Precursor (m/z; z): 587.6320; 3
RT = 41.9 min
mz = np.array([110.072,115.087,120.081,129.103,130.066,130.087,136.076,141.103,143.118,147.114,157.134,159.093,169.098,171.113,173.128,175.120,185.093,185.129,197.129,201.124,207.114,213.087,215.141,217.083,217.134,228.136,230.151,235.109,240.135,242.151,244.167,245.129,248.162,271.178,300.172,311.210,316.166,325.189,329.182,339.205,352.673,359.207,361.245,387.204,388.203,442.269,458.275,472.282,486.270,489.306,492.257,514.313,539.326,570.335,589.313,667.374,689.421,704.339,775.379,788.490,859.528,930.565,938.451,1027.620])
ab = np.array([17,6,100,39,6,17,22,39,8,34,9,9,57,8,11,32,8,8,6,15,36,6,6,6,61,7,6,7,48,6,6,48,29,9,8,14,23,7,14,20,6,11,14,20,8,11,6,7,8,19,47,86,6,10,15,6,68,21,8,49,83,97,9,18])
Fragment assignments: 175.120 y1 +R, 492.257 y4 +PYG, 704.339 y6 +PD, 352.673 y6 2+, 775.379 y7 +A, 185.129 b2 +LA, 325.189 b4-H2O, 157.134 a2, 136.076 imm. Y
First choice: LAASAASVSEVAPDPYGR [0.90]
Modifications: none; Chemical formula: C76H121N21O27; Calculated mass: 1759.8741 Da; Matched intensity: 11%; Bonds covered: 5 of 17; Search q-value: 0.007
Apparently also in the isolation window: FPAAVTVQITK (2+), giving 147.114 y1, 245.129 b2, 248.162 y2, 316.166 b3, 361.245 y3, 387.204 b4, 486.270 b5, 489.306 y4, 689.421 y6, 788.490 y7, 859.528 y8, 930.565 y9, 1027.620 y10

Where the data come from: Proteolysis: trypsin. The fragmentation method was HCD.